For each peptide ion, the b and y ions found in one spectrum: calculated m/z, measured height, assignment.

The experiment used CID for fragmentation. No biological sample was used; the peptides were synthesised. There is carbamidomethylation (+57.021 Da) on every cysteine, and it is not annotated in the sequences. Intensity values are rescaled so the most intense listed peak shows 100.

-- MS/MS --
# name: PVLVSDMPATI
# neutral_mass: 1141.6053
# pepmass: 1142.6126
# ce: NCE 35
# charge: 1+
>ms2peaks
401.239 ... 9 y4
409.281 ... 7 b4
496.313 ... 6 b5
532.280 ... 9 y5
611.340 ... 38 b6
734.339 ... 11 y7
742.380 ... 100 b7
833.407 ... 9 y8
839.433 ... 7 b8
910.470 ... 29 b9
946.491 ... 10 y9
1011.518 ... 83 b10

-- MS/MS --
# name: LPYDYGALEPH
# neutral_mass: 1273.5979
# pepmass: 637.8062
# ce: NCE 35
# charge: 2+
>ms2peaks
211.144 ... 6 b2
253.130 ... 45 y2
283.650 ... 3 y5^2
312.161 ... 2 y6^2
374.207 ... 7 b3
382.172 ... 19 y3
393.693 ... 6 y7^2
451.206 ... 3 y8^2
489.234 ... 28 b4
495.256 ... 20 y4
532.738 ... 15 y9^2
566.293 ... 20 y5
581.264 ... 100 y10^2
623.315 ... 92 y6
652.298 ... 10 b5
709.319 ... 9 b6
780.356 ... 16 b7
786.378 ... 44 y7
893.440 ... 20 b8
901.405 ... 29 y8
1022.483 ... 62 b9
1064.468 ... 37 y9
1119.536 ... 4 b10
1161.521 ... 4 y10

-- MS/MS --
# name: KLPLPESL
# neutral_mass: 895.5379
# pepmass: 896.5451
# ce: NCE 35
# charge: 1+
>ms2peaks
339.239 ... 1 b3
445.229 ... 77 y4
452.323 ... 17 b4
549.376 ... 1 b5
558.313 ... 4 y5
655.366 ... 100 y6
678.419 ... 9 b6
765.451 ... 14 b7
768.450 ... 30 y7

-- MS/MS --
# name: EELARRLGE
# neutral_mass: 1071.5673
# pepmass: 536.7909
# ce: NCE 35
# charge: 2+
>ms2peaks
205.082 ... 10 y2
259.092 ... 6 b2
315.688 ... 3 y5^2
318.166 ... 3 y3
372.177 ... 3 b3
378.212 ... 8 b6^2
407.748 ... 89 y7^2
434.754 ... 10 b7^2
443.214 ... 2 b4
463.264 ... 24 b8^2
472.270 ... 100 y8^2
474.267 ... 18 y4
599.315 ... 3 b5
630.368 ... 3 y5
755.416 ... 2 b6
868.500 ... 3 b7
925.521 ... 3 b8

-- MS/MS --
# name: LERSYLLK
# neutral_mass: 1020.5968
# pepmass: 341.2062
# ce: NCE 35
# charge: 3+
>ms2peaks
147.113 ... 6 y1
187.144 ... 2 y3^2
243.134 ... 6 b2
260.197 ... 8 y2
268.676 ... 1 y4^2
312.192 ... 8 y5^2
325.169 ... 6 b5^2
373.281 ... 15 y3
381.711 ... 4 b6^2
390.242 ... 26 y6^2
399.235 ... 2 b3
438.253 ... 2 b7^2
454.764 ... 100 y7^2
536.344 ... 3 y4
649.330 ... 4 b5
762.414 ... 2 b6

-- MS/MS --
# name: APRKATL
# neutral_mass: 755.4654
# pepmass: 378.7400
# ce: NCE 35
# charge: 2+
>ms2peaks
132.102 ... 15 y1
169.097 ... 5 b2
233.150 ... 27 y2
262.669 ... 7 b5^2
294.695 ... 4 y5^2
304.187 ... 65 y3
313.193 ... 100 b6^2
325.198 ... 11 b3
343.221 ... 55 y6^2
432.282 ... 5 y4
453.293 ... 25 b4
524.330 ... 53 b5
588.383 ... 5 y5
625.378 ... 20 b6
685.436 ... 5 y6

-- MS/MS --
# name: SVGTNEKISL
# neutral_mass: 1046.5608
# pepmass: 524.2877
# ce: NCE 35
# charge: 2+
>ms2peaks
187.108 ... 17 b2
219.134 ... 35 y2
244.129 ... 4 b3
332.218 ... 3 y3
345.177 ... 5 b4
352.203 ... 2 y6^2
402.727 ... 1 y7^2
415.224 ... 2 b8^2
431.237 ... 28 y8^2
459.220 ... 33 b5
460.313 ... 9 y4
480.772 ... 3 y9^2
588.262 ... 5 b6
589.356 ... 10 y5
703.398 ... 18 y6
716.357 ... 7 b7
804.446 ... 7 y7
829.441 ... 62 b8
861.468 ... 100 y8
916.473 ... 30 b9

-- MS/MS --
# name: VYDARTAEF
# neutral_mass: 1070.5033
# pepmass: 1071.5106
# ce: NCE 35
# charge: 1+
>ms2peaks
605.304 ... 4 b5
623.315 ... 2 y5
694.352 ... 100 y6
777.389 ... 2 b7
809.379 ... 4 y7
906.432 ... 19 b8